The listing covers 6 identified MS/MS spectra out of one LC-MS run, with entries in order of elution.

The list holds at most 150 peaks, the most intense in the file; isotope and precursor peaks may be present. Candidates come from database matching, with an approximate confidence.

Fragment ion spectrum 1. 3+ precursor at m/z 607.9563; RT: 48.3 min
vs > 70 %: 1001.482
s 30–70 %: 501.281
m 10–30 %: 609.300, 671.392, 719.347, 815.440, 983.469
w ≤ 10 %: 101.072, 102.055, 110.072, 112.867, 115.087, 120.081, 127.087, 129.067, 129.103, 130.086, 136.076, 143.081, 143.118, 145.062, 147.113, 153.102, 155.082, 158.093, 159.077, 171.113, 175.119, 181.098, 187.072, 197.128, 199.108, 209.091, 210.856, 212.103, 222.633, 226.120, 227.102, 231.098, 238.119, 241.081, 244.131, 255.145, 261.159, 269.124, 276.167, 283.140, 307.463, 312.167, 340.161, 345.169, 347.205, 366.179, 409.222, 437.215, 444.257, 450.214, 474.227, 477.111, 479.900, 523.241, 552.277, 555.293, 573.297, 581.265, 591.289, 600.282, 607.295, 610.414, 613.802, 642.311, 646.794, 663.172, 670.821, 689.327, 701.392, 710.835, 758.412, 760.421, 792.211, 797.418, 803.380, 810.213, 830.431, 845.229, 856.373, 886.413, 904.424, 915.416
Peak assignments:
ion	m/z
y1 +K	147.113
y2 +N	261.159
y5 +GSF	552.277
y6++ +H	345.169
y8 +GG	803.380
y9 +T	904.424
y10 +P	1001.482
y13++ +PGA	613.802
y14++ +G	642.311
y15++ +G	670.821
y16++ +P	719.347
b2 +DA	187.072
y1-H2O	129.103
y1-NH3	130.086
y2-NH3	244.131
y9-H2O	886.413
y10-H2O	983.469
y16-NH3++	710.835
a2	159.077
internal GA-CO	101.072
internal PG-CO	127.087
internal GA	129.067
internal GS	145.062
internal PG	155.082
internal PT-CO	171.113
internal PT-H2O	181.098
internal PT	199.108
internal PGG	212.103
internal PGA	226.120
internal GGPG	269.124
internal GPGA	283.140
internal PGGPG	366.179
internal PGGPGA	437.215
imm. H	110.072
imm. F	120.081
Possible peptides: {"DAPTPGGPGAPTGGHGSFNK": "90%"}
Modifications: none | Intensity explained: 50% | Backbone bonds with an ion: 12 of 19 | From protein: Eukaryotic translation initiation factor 2A (TGRH88_034880, A0A7J6K7S0) | Organism: Toxoplasma gondii | Measured neutral mass: 1820.847 Da

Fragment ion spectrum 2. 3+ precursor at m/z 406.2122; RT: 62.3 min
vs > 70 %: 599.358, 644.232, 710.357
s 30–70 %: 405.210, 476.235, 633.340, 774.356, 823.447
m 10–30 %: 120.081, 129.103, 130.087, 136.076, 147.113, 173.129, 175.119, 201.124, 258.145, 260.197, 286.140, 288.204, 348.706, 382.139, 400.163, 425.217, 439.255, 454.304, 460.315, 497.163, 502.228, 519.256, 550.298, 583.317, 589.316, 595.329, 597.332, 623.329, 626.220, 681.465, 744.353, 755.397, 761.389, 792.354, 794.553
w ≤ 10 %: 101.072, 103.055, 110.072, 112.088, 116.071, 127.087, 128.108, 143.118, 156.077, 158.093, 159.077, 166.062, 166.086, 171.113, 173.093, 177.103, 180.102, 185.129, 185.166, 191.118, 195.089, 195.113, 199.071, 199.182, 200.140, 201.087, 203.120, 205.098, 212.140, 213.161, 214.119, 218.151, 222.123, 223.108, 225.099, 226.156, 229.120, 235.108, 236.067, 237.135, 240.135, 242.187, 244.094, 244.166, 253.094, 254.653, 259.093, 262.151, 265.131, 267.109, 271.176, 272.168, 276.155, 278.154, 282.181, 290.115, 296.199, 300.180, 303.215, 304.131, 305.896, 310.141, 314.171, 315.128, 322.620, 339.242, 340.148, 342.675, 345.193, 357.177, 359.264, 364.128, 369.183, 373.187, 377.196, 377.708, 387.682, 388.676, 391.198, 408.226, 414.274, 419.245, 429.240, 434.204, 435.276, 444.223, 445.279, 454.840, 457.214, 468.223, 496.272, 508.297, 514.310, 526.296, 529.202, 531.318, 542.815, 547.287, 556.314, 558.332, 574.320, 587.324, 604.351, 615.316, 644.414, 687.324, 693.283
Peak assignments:
ion	m/z
y1 +K	147.113
y2 +I	260.197
y3 +V	359.264
y4 +T	460.315
b3 +FDH	400.163
b4 +E	529.202
b5 +D	644.232
b5++	322.620
y1-H2O	129.103
y1-NH3	130.087
y2-H2O	242.187
b5-H2O	626.220
a2	235.108
imm. H	110.072
imm. F	120.081
Possible peptides: {"FDHEDITVIK": "99%"}
Modifications: none | Intensity explained: 19% | Backbone bonds with an ion: 7 of 9 | From protein: FUN14 family domain-containing protein (BN1205_095690, B9PK23) | Organism: Toxoplasma gondii | Measured neutral mass: 1215.615 Da

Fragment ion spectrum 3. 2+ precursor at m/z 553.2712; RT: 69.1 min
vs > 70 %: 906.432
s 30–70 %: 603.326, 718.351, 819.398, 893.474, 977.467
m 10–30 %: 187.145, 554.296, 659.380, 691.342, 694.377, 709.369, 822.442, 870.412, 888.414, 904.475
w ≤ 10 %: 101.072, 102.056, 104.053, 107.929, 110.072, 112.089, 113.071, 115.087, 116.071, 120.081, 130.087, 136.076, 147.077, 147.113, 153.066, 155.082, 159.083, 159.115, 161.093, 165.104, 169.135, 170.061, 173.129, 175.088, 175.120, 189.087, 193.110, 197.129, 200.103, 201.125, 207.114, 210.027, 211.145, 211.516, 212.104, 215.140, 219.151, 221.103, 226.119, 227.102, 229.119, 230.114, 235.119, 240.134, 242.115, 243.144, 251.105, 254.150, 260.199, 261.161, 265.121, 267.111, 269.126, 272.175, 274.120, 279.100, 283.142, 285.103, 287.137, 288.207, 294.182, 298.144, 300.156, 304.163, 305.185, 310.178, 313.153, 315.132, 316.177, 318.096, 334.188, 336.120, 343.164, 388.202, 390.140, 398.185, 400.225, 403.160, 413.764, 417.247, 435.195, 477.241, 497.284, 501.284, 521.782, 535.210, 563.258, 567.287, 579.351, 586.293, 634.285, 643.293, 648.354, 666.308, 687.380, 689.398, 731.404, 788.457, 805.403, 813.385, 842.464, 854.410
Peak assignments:
ion	m/z
y1 +R	175.120
y2 +E	304.163
y3 +L	417.247
y4 +W	603.326
y5 +D	718.351
y6 +T	819.398
y7 +S	906.432
y8 +A	977.467
b3 +GAA	200.103
b4 +S	287.137
y3-NH3	400.225
y4-NH3	586.293
y7-H2O	888.414
b4-H2O	269.126
a2	101.072
internal ST-CO	161.093
internal ST	189.087
internal AAS-H2O	212.104
internal AAS	230.114
internal TDW	403.160
imm. E	102.056
imm. R-NH3	112.089
Possible peptides: {"GAASTDWLER": "99%"}
Modifications: none | Intensity explained: 48% | Backbone bonds with an ion: 8 of 9 | From protein: NADH:ubiquinone reductase (non-electrogenic) (BN1205_039320, A0A0F7UUH3) | Organism: Toxoplasma gondii | Measured neutral mass: 1104.528 Da

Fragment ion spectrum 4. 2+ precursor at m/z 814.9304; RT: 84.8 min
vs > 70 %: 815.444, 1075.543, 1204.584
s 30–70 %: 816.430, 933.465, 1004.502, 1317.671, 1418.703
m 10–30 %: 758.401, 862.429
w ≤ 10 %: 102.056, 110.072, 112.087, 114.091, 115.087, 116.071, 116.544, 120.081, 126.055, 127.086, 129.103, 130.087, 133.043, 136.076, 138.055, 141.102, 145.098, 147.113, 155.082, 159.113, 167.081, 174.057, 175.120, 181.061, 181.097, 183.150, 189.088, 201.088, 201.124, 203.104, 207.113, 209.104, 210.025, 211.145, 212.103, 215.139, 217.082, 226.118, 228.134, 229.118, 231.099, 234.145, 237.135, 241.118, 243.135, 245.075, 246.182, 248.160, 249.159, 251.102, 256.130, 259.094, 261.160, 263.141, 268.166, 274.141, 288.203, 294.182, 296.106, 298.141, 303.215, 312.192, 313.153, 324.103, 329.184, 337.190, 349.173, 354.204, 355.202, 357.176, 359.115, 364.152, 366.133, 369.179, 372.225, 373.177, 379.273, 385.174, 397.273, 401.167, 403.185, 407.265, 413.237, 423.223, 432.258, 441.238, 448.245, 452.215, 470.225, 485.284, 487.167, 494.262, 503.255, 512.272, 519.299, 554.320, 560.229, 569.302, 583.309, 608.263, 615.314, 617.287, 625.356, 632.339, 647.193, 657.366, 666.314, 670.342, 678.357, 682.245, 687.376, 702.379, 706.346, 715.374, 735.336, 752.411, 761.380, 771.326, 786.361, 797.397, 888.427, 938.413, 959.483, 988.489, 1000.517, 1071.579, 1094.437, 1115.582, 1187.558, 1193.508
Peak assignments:
ion	m/z
y1 +R	175.120
y2 +K	303.215
y3 +E	432.258
y5 +AE	632.339
y6 +E	761.380
y7 +T	862.429
y8 +A	933.465
y9 +A	1004.502
y10 +A	1075.543
y11 +E	1204.584
y12 +I	1317.671
y13 +T	1418.703
b2 +LP	211.145
b3 +T	312.192
b5 +IE	554.320
b6 +A	625.356
y5-NH3	615.314
y11-NH3	1187.558
b3-H2O	294.182
b4-H2O	407.265
a2	183.150
internal EA	201.088
internal TE-CO	203.104
internal TI	215.139
internal TE	231.099
internal IE	243.135
internal EE	259.094
internal PTIE	441.238
internal PTIEA	512.272
internal PTIEAA	583.309
imm. E	102.056
imm. R-NH3	112.087
Possible peptides: {"LPTIEAAATEAEEKR": "99%"}
Modifications: none | Intensity explained: 57% | Backbone bonds with an ion: 12 of 14 | From protein: serine--tRNA ligase (BN1205_000670, B6KHT7) | Organism: Toxoplasma gondii | Measured neutral mass: 1627.846 Da

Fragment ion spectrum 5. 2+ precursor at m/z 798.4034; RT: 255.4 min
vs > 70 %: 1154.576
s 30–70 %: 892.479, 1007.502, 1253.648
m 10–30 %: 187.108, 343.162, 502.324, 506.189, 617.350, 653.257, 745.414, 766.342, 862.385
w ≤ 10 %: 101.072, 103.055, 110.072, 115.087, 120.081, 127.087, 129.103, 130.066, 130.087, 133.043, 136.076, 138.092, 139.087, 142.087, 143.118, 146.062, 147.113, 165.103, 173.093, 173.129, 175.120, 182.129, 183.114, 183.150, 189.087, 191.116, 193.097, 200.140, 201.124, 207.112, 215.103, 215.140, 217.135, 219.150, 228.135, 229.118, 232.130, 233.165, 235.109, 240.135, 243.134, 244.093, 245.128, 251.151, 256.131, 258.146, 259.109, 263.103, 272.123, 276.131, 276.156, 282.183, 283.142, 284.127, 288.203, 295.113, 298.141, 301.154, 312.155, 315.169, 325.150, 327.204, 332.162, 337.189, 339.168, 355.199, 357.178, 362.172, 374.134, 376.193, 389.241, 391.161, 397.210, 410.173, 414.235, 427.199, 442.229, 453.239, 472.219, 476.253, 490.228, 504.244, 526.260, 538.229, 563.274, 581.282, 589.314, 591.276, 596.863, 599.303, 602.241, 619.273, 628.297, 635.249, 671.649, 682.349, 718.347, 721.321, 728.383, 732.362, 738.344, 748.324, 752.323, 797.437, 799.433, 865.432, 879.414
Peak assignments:
ion	m/z
y1 +K	147.113
y2 +E	276.156
y3 +L	389.241
y4 +I	502.324
y5 +D	617.350
y6 +Q	745.414
y7 +F	892.479
y8 +D	1007.502
y9 +F	1154.576
y10 +V	1253.648
b2 +DV	215.103
b3 +Q	343.162
b4 +V	442.229
y1-H2O	129.103
y1-NH3	130.087
y2-H2O	258.146
y6-NH3	728.383
y11-H2O++	682.349
b3-H2O	325.150
a2	187.108
a3	315.169
a4	414.235
internal VQ-CO	200.140
internal DI-CO	201.124
internal LE-CO	215.140
internal VQ	228.135
internal DI	229.118
internal FD-CO	235.109
internal LE	243.134
internal QD	244.093
internal FD	263.103
internal VQV	327.204
internal QDI	357.178
internal VFD	362.172
internal DFQ	391.161
internal FDF	410.173
internal QVFD	490.228
internal FQDI	504.244
internal DFQD	506.189
internal FDFQ	538.229
imm. Q	101.072
imm. F	120.081
Possible peptides: {"DVQVFDFQDILEK": "99%"}
Modifications: none | Intensity explained: 73% | Backbone bonds with an ion: 11 of 12 | Measured neutral mass: 1594.792 Da

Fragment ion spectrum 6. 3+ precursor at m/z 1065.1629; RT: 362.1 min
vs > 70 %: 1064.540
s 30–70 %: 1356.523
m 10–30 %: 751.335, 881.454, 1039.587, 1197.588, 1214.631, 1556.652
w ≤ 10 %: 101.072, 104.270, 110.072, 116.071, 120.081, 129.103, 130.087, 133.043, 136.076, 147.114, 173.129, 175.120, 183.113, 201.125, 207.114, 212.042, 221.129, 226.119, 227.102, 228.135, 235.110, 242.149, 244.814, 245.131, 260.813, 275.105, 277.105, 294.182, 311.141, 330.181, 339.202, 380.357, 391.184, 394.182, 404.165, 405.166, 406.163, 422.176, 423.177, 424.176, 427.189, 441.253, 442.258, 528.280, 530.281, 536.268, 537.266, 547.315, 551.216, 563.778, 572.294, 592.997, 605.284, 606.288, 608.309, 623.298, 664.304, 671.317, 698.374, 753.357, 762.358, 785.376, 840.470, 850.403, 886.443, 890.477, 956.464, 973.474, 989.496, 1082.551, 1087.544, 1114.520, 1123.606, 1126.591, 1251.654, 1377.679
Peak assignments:
ion	m/z
y1 +K	147.114
y3 +DE	391.184
y4 +C(cam)	551.216
y5 +L	664.304
y6 +S	751.335
y7 +V	850.403
y11	1356.523
y13 +SL	1556.652
b2 +QP	226.119
b9	973.474
b11++ +VA	572.294
b12 +A	1214.631
b13 +Y	1377.679
y1-H2O	129.103
y1-NH3	130.087
b5-NH3	530.281
b7-NH3	698.374
b9-NH3	956.464
b11-NH3++	563.778
b12-NH3	1197.588
a1	101.072
internal LS-CO	173.129
internal LS-H2O	183.113
internal LS	201.125
internal AY-CO	207.114
internal AY	235.110
internal VAA	242.149
internal YF	311.141
imm. H	110.072
imm. F	120.081
imm. C(cam)	133.043
imm. Y	136.076
Possible peptides: {"QPHALPAEEVAAYFLSLGC(cam)EC(cam)VSLC(cam)DEK": "90%"}
Modifications: carbamidomethylation on C19, carbamidomethylation on C21 and carbamidomethylation on C25 | Intensity explained: 39% | Backbone bonds with an ion: 13 of 27 | From protein: Signal recognition particle subunit SRP68 (BN1205_076480, A0A0F7UWW5) | Organism: Toxoplasma gondii | Measured neutral mass: 3192.467 Da

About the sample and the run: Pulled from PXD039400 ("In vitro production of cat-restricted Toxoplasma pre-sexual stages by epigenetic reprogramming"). The study covers Homo sapiens and Toxoplasma gondii RH. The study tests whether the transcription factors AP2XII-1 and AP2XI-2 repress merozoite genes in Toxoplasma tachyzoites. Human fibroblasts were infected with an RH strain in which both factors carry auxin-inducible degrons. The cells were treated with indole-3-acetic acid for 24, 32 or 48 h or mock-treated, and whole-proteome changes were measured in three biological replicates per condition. Enzyme used for proteolysis: trypsin. Instrument of acquisition: Q Exactive HF.